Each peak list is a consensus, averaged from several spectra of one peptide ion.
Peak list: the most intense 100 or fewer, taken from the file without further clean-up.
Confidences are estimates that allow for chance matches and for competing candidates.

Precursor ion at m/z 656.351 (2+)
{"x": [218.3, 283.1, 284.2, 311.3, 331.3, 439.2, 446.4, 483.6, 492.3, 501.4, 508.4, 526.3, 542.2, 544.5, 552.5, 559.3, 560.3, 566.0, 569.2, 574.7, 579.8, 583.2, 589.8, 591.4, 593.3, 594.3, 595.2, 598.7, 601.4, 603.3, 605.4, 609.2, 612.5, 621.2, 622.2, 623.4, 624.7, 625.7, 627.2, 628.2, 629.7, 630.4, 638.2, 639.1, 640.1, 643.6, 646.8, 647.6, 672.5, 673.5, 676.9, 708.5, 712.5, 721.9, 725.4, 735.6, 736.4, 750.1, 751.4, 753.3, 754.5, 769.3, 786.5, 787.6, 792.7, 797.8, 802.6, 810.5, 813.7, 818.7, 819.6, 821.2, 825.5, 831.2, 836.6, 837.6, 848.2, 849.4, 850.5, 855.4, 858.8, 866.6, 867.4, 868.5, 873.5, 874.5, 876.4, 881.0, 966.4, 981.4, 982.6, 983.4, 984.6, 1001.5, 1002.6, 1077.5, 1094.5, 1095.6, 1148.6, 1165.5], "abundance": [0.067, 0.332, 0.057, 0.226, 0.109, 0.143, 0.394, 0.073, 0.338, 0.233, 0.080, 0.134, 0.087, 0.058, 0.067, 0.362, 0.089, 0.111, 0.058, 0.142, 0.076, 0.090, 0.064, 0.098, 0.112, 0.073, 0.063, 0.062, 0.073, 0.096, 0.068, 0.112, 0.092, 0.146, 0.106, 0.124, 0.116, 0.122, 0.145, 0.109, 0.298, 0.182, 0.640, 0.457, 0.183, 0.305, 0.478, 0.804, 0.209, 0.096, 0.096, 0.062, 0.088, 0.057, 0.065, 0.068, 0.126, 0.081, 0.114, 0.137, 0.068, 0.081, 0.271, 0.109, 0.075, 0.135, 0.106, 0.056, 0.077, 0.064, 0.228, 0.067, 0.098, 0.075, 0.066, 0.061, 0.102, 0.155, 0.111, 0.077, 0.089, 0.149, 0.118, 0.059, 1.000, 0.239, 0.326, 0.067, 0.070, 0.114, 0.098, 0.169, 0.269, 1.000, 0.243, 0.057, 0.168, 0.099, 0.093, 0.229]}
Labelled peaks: 218.3 y2+; 331.3 y3+; 446.4 y4+; 559.3 y5+; 672.5 y6+; 786.5 y7+; 873.5 y8+; 1001.5 y9+; 501.4 y9++; 1148.6 y10+; 311.3 b2+; 439.2 b3+; 526.3 b4+; 753.3 b6+; 866.6 b7+; 981.4 b8+; 1094.5 b9+; 1165.5 b10+; 855.4 y8-H2O+; 736.4 b6-NH3+; 849.4 b7-NH3+; 1077.5 b9-NH3+; 283.1 a2+; 725.4 a6+; 647.6 p-H2O++; 560.3 y5+ M+1; 673.5 y6+ M+1; 787.6 y7+ M+1; 874.5 y8+ M+1; 1002.6 y9+ M+1; 1095.6 b9+ M+1
Potential peptides:
- YFQSNLLDLAK (confidence 99%)
Modified residues: none | Chemical formula: C61H94N14O18 | Explained intensity: 46% | Protein's organism: Schizosaccharomyces pombe

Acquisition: The sample analysed here came from Schizosaccharomyces pombe. These are CID spectra. Expect fragment mass errors of up to 0.5 m/z.